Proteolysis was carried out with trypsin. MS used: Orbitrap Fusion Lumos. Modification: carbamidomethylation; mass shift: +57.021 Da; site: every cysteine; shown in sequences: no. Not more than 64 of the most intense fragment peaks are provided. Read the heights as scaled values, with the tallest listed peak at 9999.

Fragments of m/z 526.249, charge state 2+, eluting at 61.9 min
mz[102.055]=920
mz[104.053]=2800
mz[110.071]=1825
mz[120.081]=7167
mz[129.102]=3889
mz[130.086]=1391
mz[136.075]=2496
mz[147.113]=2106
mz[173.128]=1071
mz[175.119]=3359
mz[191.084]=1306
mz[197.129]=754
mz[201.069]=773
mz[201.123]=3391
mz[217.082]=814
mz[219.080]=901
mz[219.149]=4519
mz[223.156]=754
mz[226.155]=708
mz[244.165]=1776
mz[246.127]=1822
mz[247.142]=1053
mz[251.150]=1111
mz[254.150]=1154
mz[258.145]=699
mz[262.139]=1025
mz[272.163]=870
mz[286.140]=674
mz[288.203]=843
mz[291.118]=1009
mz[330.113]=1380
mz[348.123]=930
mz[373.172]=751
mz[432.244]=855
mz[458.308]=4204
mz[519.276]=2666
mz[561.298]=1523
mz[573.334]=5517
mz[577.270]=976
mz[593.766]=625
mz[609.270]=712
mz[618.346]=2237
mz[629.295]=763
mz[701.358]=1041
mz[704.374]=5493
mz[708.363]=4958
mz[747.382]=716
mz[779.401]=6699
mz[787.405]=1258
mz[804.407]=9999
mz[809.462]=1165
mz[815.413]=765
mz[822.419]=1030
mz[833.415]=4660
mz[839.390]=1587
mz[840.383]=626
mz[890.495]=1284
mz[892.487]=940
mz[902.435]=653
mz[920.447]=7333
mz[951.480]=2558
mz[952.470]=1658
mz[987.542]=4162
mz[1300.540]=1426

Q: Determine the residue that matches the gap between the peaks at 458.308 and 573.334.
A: The separation is 115.026, consistent with asparagine (N) with deamidation at residue mass 115.027.

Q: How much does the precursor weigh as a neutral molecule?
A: Mass (neutral) 1050.483 Da, computed as (m/z − 1.00728) × 2.

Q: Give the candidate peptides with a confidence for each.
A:
1) MSEMN(deam)GILR: very high, 99%

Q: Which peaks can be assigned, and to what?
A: 102.06: immonium E, 104.05: immonium M, 175.12: y1+, 191.08: a2+, 201.07: b2-H2O+, 219.08: b2+, 286.14: N(deam)GI internal, 288.20: y2+, 330.11: b3-H2O+, 348.12: b3+, 458.31: y4+, 573.33: y5+, 704.37: y6+, 815.41: y7-H2O+, 833.42: y7+, 902.44: y8-H2O+, 920.45: y8+

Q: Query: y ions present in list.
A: y1, y2, y4, y5, y6, y7 and y8.

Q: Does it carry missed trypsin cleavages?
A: No site was missed.

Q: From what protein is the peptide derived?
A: Malate dehydrogenase (g.14850, A0A1B6EZH5, Cuerna arida), residues 335 to 343; it is shared, with other genes numbering 1.

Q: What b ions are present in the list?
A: b2 and b3.